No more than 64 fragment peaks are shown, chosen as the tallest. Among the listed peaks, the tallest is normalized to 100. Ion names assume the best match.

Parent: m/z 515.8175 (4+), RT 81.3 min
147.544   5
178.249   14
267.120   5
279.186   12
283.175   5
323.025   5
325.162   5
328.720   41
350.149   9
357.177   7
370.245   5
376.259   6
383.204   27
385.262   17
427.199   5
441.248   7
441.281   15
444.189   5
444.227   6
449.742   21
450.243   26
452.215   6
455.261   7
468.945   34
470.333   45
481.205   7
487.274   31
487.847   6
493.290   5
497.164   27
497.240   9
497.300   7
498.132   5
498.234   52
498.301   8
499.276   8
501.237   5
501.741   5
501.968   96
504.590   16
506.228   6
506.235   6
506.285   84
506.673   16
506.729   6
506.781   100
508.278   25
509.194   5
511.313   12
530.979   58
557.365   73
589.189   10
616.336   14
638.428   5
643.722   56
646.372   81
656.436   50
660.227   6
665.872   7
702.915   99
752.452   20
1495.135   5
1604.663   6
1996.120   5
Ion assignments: 470.333 (y4); 557.365 (y5 +S); 279.186 (y5(2+)); 656.436 (y6 +V); 328.720 (y6(2+)); 385.262 (y7(2+) +I); 646.372 (b13(2+)); 702.915 (b14(2+) +I); 468.945 (b14(3+)); 752.452 (b15(2+) +V); 501.968 (b15(3+)); 530.979 (b16(3+) +S); 643.722 (b19(3+) +PKL); 638.428 (y6-18); 376.259 (y7-18(2+)); 511.313 (p-18(4+))
Peptide call: TAGKSIIHVIDGVIVSPKLL
Reliability: good, 90%
Runners-up: none found
PTMs: none
Mass error: +0.2 ppm
Share of listed intensity explained: 51%
Bonds covered: 5 of 19
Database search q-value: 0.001
Protein match: FAS1 domain-containing protein (CHLRE_06g278170v5, A0A2K3DP33)

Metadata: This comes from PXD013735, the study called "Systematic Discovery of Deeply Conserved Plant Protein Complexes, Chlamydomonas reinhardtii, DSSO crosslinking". The material is from Chlamydomonas reinhardtii. Sample details: run type: fraction series; strain: UTEX 90; material: whole-cell native extract; treatment: DSSO crosslinking (0.5 mM, 1 hour); extract: size exclusion chromatography fraction of native extract; fraction: SEC fraction 15. The protease used was chymotrypsin. Fragmentation by CID; spectra measured on Orbitrap Fusion Lumos.